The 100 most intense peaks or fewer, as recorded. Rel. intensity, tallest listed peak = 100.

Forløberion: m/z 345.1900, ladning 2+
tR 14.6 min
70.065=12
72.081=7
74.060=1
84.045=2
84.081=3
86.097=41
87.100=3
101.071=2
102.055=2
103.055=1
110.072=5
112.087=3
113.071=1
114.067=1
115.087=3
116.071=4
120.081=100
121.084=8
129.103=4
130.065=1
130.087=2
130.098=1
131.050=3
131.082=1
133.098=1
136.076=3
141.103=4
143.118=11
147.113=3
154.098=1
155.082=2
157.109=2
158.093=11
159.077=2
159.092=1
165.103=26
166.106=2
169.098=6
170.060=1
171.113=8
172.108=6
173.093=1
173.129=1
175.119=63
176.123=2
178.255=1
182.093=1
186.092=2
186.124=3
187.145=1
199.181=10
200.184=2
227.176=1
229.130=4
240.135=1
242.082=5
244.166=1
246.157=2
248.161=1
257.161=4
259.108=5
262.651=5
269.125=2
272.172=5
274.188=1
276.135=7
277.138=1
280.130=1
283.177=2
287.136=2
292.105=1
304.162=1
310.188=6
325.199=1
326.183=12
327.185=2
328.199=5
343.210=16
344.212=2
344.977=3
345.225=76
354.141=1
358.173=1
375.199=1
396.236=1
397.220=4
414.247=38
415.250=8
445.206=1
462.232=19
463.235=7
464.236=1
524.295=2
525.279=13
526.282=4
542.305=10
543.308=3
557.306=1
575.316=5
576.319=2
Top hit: GAFAPAR - fairly confident, 90%
Formula: C31H48N10O8 | Theoretical neutral mass: 688.3657 Da | Precursor error: -0.3 ppm | Explained intensity: 45% | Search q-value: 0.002 | Species: Homo sapiens | Order not fixed by the main ion series: G1-F3
Fragment annotation:
m/z 175.119: y1
m/z 246.157: y2
m/z 343.210: y3
m/z 414.247: y4
m/z 276.135: b3
m/z 157.109: y1-H2O
m/z 158.093: y1-NH3
m/z 229.130: y2-NH3
m/z 325.199: y3-H2O
m/z 326.183: y3-NH3
m/z 396.236: y4-H2O
m/z 397.220: y4-NH3
m/z 101.071: a2
m/z 141.103: int(AP-CO)
m/z 169.098: int(AP)
m/z 240.135: int(APA)
m/z 70.065: immonium P
m/z 112.087: immonium R-NH3
m/z 120.081: immonium F
m/z 121.084: immonium F 13C
m/z 176.123: y1 13C
m/z 277.138: b3 13C
m/z 327.185: y3-NH3 13C
m/z 344.212: y3 13C
m/z 415.250: y4 13C

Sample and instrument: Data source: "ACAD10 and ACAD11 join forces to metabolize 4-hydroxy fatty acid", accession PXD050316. Sample organism: Homo sapiens. Sample conditions: material: cell lysate affinity pull-down; extract: anti-HA pull-down. The proteins had been digested by trypsin. Note that the data were acquired on Orbitrap Fusion Lumos with HCD fragmentation.